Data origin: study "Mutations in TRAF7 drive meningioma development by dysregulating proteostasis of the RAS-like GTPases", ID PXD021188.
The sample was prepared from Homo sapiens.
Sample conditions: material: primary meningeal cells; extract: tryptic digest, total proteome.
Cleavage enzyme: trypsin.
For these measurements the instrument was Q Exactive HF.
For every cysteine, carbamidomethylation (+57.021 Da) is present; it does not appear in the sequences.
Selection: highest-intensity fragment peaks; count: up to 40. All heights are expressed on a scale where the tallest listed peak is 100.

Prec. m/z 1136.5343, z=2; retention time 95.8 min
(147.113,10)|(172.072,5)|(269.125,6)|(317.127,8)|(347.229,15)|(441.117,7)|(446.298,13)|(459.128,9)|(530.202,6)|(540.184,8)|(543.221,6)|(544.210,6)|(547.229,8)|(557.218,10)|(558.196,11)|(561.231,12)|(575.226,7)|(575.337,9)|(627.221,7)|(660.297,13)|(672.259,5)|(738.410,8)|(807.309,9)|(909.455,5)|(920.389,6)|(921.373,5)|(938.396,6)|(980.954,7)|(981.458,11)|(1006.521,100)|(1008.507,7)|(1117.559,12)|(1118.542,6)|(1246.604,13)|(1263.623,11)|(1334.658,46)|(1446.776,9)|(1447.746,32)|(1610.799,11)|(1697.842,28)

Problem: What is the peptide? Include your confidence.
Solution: NGSCGVSYIAQEPGNYEVSIK, probability 0.99

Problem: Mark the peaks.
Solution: 147.11 = y1, 172.07 = b2, 269.13 = int(PGN), 317.13 = int(CGV), 347.23 = y3, 446.30 = y4, 459.13 = b5-NH3, 547.23 = a6, 557.22 = b6-H2O, 558.20 = b6-NH3, 561.23 = int(PGNYE), 575.23 = b6, 575.34 = y5, 660.30 = int(PGNYEV), 738.41 = y6, 807.31 = b8-H2O, 909.46 = y8, 920.39 = b9-H2O, 921.37 = b9-NH3, 938.40 = b9, 1006.52 = y9, 1117.56 = y10-H2O, 1118.54 = y10-NH3, 1246.60 = y11-NH3, 1263.62 = y11, 1334.66 = y12, 1447.75 = y13, 1610.80 = y14, 1697.84 = y15

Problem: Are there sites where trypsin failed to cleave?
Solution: None were missed.